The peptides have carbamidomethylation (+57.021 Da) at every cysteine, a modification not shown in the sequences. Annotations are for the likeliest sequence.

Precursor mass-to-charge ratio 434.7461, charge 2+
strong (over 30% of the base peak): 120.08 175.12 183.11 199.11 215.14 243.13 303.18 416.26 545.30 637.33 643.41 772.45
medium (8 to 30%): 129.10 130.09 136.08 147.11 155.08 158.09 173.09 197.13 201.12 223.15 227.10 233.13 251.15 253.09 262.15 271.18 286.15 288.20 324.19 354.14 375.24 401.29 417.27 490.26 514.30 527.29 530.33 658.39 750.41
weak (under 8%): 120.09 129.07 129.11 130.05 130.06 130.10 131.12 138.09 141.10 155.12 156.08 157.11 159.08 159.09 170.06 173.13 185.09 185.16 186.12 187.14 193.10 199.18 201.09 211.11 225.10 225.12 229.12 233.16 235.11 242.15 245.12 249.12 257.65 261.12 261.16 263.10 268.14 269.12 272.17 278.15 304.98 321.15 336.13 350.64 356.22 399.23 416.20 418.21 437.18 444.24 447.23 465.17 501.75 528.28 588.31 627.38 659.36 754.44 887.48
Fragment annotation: 175.12: y1 | 303.18: y2 | 416.26: y3 | 545.30: y4 | 658.39: y5 | 211.11: b2 | 324.19: b3 | 157.11: y1-18 | 158.09: y1-17 | 286.15: y2-17 | 399.23: y3-17 | 527.29: y4-18 | 193.10: b2-18 | 183.11: a2 | 356.22: int. LEL | 129.11: R immonium
Proposed peptide: (-17.03)-QVLELQR
Estimated probability: 75%
Alternatives: (-17.03)-QVLEIQR [25%]
Precursor neutral mass: 867.478 Da
Probable second peptide in the scan: AETDHLFDLSR/3 at m/z 435.21, with 201.09: b2 | 262.15: y2 | 375.24: y3 | 490.26: y4 | 637.33: y5 | 750.41: y6

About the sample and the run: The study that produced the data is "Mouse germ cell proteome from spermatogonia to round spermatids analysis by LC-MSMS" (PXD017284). Sampled organism(s): Mus musculus. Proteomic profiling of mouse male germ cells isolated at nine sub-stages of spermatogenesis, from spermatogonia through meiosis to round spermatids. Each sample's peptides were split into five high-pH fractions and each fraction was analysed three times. The sample: material: male germ cells; time: round spermatids; fraction: fraction 1. Proteins were proteolysed with trypsin. Fragmentation by HCD; spectra measured on Q Exactive HF.